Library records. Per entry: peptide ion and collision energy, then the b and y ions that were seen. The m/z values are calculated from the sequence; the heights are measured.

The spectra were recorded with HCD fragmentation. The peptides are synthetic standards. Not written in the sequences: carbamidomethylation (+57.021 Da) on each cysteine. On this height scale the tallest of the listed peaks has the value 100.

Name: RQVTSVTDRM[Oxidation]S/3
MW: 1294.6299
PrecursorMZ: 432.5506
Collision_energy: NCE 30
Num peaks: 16
106.050 4 y1
243.145 11 b4^2
285.167 22 b2
313.134 11 y5^2
362.668 2 y6^2
384.235 28 b3
386.719 5 b7^2
409.186 12 y3
485.283 15 b4
522.283 4 b9^2
524.213 35 y4
572.315 81 b5
625.261 100 y5
671.383 18 b6
724.329 10 y6
811.361 10 y7

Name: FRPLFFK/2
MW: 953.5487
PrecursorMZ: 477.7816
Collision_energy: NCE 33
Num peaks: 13
147.113 60 y1
294.181 33 y2
304.177 23 b2
326.197 2 y5^2
331.195 3 b5^2
404.247 2 y6^2
441.250 10 y3
514.314 44 b4
554.334 2 y4
651.386 16 y5
661.382 100 b5
807.488 2 y6
808.450 35 b6

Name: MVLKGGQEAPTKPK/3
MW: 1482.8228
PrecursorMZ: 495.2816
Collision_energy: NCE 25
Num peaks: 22
147.113 5 y1
231.116 29 b2
244.166 8 y2
285.684 26 y5^2
321.203 11 y6^2
344.200 3 b3
357.702 3 b7^2
372.261 2 y3
422.223 29 b8^2
457.742 12 b9^2
473.308 4 y4
506.775 5 y10^2
570.361 92 y5
570.822 9 y11^2
627.364 100 y12^2
641.398 10 y6
676.898 39 y13^2
714.397 6 b7
770.441 3 y7
843.439 17 b8
914.476 7 b9
1012.542 2 y10

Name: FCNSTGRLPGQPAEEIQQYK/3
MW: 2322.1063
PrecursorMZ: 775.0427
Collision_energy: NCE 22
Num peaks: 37
147.113 4 y1
308.106 43 b2
310.176 3 y2
412.179 3 b7^2
422.149 5 b3
468.721 5 b8^2
469.235 2 y7^2
509.181 7 b4
517.248 4 b9^2
545.759 2 b10^2
553.280 72 y9^2
566.293 3 y4
609.788 77 b11^2
617.309 2 y10^2
658.314 7 b12^2
679.377 4 y5
693.833 14 b13^2
694.346 36 y12^2
750.888 4 y13^2
758.354 7 b14^2
808.420 8 y6
822.875 4 b15^2
857.450 24 y15^2
879.417 2 b16^2
907.973 23 y16^2
936.436 18 b8
937.463 19 y7
943.447 5 b17^2
951.489 23 y17^2
1007.476 2 b18^2
1008.500 100 y8
1088.526 5 y19^2
1089.008 6 b19^2
1090.510 5 b10
1105.552 60 y9
1218.568 29 b11
1290.632 2 y11

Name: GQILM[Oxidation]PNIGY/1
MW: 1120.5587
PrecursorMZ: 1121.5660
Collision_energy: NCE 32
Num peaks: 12
182.081 5 y1
186.087 51 b2
239.103 9 y2
299.171 65 b3
352.187 12 y3
412.255 30 b4
466.230 5 y4
559.291 18 b5
563.282 100 y5
710.318 9 y6
770.387 5 b7
883.471 2 b8

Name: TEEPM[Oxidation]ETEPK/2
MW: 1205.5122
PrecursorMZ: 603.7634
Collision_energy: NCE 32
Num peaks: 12
147.113 7 y1
231.098 8 b2
244.166 48 y2
360.140 2 b3
373.208 4 y3
424.197 100 y7^2
474.256 10 y4
603.298 23 y5
604.228 16 b5
750.334 11 y6
847.387 61 y7
976.429 9 y8

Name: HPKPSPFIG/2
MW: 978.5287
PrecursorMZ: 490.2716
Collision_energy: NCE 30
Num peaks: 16
189.123 34 y2
235.119 14 b2
322.679 11 b6^2
363.214 4 b3
373.216 9 y7^2
396.214 100 b7^2
421.742 3 y8^2
433.245 7 y4
452.756 33 b8^2
460.267 2 b4
520.277 1 y5
547.299 10 b5
617.329 10 y6
745.424 6 y7
791.420 60 b7
842.477 33 y8

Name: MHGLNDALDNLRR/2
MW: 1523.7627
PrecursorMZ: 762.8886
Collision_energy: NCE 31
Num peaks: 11
175.119 75 y1
269.107 100 b2
326.128 38 b3
439.212 12 b4
558.347 100 y4
628.839 50 y11^2
668.282 75 b6
697.368 38 y12^2
857.495 62 y7
967.430 50 b9
1350.658 25 b12

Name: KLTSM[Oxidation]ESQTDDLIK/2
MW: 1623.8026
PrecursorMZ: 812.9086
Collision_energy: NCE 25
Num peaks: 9
147.113 100 y1
260.197 50 y2
373.281 50 y3
488.308 50 y4
626.772 50 b11^2
1252.536 50 b11
1365.620 100 b12
1383.631 50 y12
1478.704 50 b13

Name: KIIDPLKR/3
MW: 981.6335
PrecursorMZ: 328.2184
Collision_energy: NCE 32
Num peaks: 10
175.119 54 y1
242.186 4 b2
257.179 67 y4^2
303.214 63 y2
355.270 6 b3
416.298 97 y3
470.297 8 b4
513.351 100 y4
628.378 23 y5
741.462 10 y6

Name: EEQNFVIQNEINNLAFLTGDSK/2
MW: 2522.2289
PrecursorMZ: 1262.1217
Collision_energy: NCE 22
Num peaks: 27
234.145 27 y2
349.172 11 y3
406.193 87 y4
501.194 13 b4
507.241 100 y5
620.325 89 y6
648.262 47 b5
747.331 67 b6
767.393 95 y7
768.389 64 y14^2
838.430 58 y8
860.415 45 b7
951.515 20 y9
988.473 27 b8
1065.557 22 y10
1102.516 11 b9
1179.600 44 y11
1292.684 18 y12
1344.643 18 b11
1421.727 7 y13
1458.686 5 b12
1535.770 27 y14
1663.829 36 y15
1685.813 5 b14
1756.850 9 b15
1776.913 20 y16
1875.981 7 y17

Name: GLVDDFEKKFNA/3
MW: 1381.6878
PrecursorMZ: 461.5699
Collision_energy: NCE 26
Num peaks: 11
171.113 9 b2
204.098 2 y2
442.237 4 y7^2
479.261 1 y4
499.751 9 y8^2
557.264 29 y9^2
606.798 100 y10^2
736.399 3 y6
883.467 2 y7
998.494 2 y8
1113.521 1 y9